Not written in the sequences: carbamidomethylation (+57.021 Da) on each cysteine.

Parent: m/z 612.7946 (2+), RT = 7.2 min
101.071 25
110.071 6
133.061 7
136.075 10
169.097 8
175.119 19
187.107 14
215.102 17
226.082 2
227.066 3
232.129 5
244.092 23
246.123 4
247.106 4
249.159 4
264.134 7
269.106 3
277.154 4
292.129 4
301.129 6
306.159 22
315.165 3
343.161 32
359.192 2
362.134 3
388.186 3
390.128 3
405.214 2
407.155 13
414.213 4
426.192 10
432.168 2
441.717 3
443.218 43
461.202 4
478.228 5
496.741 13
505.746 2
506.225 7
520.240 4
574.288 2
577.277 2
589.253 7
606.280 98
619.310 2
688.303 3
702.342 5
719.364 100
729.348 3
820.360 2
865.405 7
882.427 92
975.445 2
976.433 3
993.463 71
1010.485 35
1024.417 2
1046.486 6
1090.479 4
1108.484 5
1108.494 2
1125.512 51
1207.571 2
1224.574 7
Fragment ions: 175.12 = y1 +R, 306.16 = y2 +M, 443.22 = y3 +H, 606.28 = y4 +Y, 719.36 = y5 +L, 882.43 = y6 +Y, 441.72 = y6++, 1010.49 = y7 +Q, 505.75 = y7++, 1125.51 = y8 +D, 215.10 = b2 +VD, 343.16 = b3 +Q, 506.23 = b4 +Y, 619.31 = b5 +L, 426.19 = y3-NH3, 589.25 = y4-NH3, 702.34 = y5-NH3, 865.41 = y6-NH3, 993.46 = y7-NH3, 1108.48 = y8-NH3, 187.11 = a2, 315.17 = a3, 478.23 = a4, 1224.57 = p, 244.09 = internal-DQ, 249.16 = internal-YL-CO, 264.13 = internal-QY-CO, 269.11 = internal-HM, 277.15 = internal-YL, 292.13 = internal-QY, 301.13 = internal-YH, 405.21 = internal-QYL, 407.16 = internal-DQY, 414.21 = internal-LYH, 432.17 = internal-YHM, 520.24 = internal-DQYL, 577.28 = internal-YLYH, 101.07 = immonium Q, 110.07 = immonium H, 136.08 = immonium Y
Peptide matches:
1. VDQYLYHMR [very high]
PTMs: none
Error: -0.9 ppm
Bond coverage: 8 of 8
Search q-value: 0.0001
Observed mass: 1223.575 Da

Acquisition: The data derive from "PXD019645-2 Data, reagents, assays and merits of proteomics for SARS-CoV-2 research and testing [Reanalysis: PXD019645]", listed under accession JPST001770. The peptides result from digestion with trypsin. The data come from Orbitrap Fusion Lumos.